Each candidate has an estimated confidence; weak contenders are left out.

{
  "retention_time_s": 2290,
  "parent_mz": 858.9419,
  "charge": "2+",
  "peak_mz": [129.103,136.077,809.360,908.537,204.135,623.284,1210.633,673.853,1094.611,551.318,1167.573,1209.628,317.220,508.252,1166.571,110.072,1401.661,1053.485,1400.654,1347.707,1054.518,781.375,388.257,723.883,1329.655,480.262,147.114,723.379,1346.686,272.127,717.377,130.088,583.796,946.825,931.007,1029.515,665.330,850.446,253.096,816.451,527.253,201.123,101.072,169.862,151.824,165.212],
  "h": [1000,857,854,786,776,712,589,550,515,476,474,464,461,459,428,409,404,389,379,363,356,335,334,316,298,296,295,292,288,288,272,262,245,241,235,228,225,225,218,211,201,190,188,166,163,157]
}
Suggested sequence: VGDVHDWPFIYALGK
Certainty: near certain
Modifications: none
Elemental formula: C83H117N19O21
Monoisotopic mass: 1715.8671 Da
Protein: Acetyltransferase (DEACI_0230, A0A8S0W591)
Location: 5-19
Taxon: Acididesulfobacillus acetoxydans
Observed mass: 1715.869 Da
Fragment assignments: immonium H (110.072); a2 (129.103); y1-NH3 (130.088); immonium Y (136.077); y1 (147.114); y2 (204.135); internal HD (253.096); b3 (272.127); y3 (317.220); y4 (388.257); a5 (480.262); b5 (508.252); b9 2+ (527.253); y5 (551.318); b10 2+ (583.796); b6 (623.284); b11 2+ (665.330); y11 2+ (673.853); y12 2+ (723.379); y12 2+ M+1 (723.883); b7 (809.360); p-NH3 2+ (850.446); y8 (908.537); b9 (1053.485); y9 (1094.611); b10 (1166.571); b10 M+1 (1167.573); y10 (1209.628); y10 M+1 (1210.633); y11-NH3 (1329.655); y11 (1346.686); b12 (1400.654); b12 M+1 (1401.661)

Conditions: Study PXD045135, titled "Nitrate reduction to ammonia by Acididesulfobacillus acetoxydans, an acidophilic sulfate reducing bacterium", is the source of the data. This sample is of Acididesulfobacillus acetoxydans origin. Experimental condition: strain: DSM 29876; material: cells; medium: anoxic basal medium with glycerol and yeast extract; time: mid-exponential phase; treatment: sulfate as electron acceptor (20 mM sulfate). The peptides result from digestion with trypsin. MS2 spectra: HCD, acquired on Orbitrap Exploris 480.